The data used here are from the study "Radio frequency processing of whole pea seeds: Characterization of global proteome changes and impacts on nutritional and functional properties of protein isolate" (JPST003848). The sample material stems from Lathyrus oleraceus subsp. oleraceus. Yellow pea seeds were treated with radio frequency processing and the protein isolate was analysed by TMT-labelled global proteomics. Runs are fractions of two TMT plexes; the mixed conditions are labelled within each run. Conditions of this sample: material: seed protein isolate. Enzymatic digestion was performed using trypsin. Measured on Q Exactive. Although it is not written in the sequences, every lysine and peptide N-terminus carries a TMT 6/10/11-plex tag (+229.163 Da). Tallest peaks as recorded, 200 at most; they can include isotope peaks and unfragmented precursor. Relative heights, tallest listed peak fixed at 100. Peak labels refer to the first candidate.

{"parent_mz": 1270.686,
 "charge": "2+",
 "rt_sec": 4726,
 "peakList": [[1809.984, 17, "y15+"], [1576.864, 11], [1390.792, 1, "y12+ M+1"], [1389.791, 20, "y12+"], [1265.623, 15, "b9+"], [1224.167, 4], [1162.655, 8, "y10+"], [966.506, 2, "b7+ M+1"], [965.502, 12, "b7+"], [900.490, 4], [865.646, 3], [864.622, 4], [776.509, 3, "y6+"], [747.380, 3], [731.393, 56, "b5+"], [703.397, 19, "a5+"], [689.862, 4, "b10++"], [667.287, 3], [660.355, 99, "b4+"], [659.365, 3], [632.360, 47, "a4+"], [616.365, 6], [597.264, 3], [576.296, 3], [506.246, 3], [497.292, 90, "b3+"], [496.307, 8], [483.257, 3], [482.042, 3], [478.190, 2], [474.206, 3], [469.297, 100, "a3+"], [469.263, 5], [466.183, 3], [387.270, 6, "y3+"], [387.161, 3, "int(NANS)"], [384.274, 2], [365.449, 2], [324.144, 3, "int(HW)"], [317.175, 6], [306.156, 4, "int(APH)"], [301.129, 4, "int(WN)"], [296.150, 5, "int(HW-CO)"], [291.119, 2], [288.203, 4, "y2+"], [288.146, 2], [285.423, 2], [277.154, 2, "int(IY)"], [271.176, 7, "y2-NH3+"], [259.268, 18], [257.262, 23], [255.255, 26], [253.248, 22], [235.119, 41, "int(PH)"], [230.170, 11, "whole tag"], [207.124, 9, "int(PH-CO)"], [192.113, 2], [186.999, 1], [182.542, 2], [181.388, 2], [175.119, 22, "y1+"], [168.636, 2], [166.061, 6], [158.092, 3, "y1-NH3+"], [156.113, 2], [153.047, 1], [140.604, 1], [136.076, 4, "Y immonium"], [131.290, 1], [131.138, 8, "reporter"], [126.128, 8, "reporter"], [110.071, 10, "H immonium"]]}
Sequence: N(-nh3)GIYAPHWNINANSLLYVIR
Reliability: likely, 70%
Could also be: none